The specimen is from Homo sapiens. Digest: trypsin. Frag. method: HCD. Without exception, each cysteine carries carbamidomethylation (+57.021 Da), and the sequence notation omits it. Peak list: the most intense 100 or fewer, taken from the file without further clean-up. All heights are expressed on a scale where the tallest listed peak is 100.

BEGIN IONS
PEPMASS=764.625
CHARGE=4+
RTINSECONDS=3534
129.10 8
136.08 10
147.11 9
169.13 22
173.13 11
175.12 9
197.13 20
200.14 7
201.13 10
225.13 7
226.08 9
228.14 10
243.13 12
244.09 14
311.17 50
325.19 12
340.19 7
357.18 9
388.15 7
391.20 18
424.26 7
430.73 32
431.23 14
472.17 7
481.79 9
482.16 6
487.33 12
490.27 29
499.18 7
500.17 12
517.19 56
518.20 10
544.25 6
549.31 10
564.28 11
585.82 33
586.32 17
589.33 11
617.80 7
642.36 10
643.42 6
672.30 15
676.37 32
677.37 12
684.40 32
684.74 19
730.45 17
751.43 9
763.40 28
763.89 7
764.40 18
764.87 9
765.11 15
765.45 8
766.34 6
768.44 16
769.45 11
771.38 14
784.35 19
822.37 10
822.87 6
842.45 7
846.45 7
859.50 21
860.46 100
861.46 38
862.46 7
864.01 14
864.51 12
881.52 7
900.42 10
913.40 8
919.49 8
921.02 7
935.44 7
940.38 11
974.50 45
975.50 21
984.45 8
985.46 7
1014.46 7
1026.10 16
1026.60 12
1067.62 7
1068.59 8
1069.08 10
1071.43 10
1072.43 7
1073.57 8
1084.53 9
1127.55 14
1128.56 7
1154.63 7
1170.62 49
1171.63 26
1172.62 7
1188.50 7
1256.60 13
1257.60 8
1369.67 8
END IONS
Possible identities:
- ASDNEPGIEM[Oxidation]QVENLELPVNPSSVVSER (0.99)
Intensity explained: 59% | Bonds covered: 15 of 27 | From protein: 5-hydroxytryptamine receptor 2C (HTR2C, P28335) | Position in protein: 427-454 | Residues the ladder does not order: A1-N4, P6-I8, M10-Q11, V12-E16, P21-S22, S26-E27
Ion assignments:
m/z 169.13: int PV-CO
m/z 175.12: y1
m/z 197.13: int PV
m/z 200.14: int QV-CO
m/z 225.13: int IE-H2O
m/z 226.08: int NE-H2O
m/z 228.14: int QV
m/z 243.13: int IE
m/z 244.09: int NE
m/z 311.17: int PVN
m/z 340.19: int ELP
m/z 357.18: int QVE
m/z 388.15: b4
m/z 391.20: y3
m/z 424.26: int LPVN
m/z 430.73: y8^2+
m/z 431.23: y8^2+ M+1
m/z 490.27: y4
m/z 499.18: b5-H2O
m/z 500.17: b5-NH3
m/z 517.19: b5
m/z 518.20: b5 M+1
m/z 544.25: int PGIEM[Oxidation]
m/z 585.82: y11^2+
m/z 586.32: y11^2+ M+1
m/z 589.33: y5
m/z 642.36: y12^2+
m/z 672.30: int PGIEM[Oxidation]Q
m/z 676.37: y6
m/z 677.37: y6 M+1
m/z 766.34: b8-H2O
m/z 784.35: b8
m/z 842.45: y8-H2O
m/z 860.46: y8
m/z 861.46: y8 M+1
m/z 862.46: y8 M+2
m/z 913.40: b9
m/z 974.50: y9
m/z 975.50: y9 M+1
m/z 1073.57: y10
m/z 1127.55: y20-H2O^2+
m/z 1170.62: y11
m/z 1171.63: y11 M+1
m/z 1172.62: y11 M+2
m/z 1188.50: b11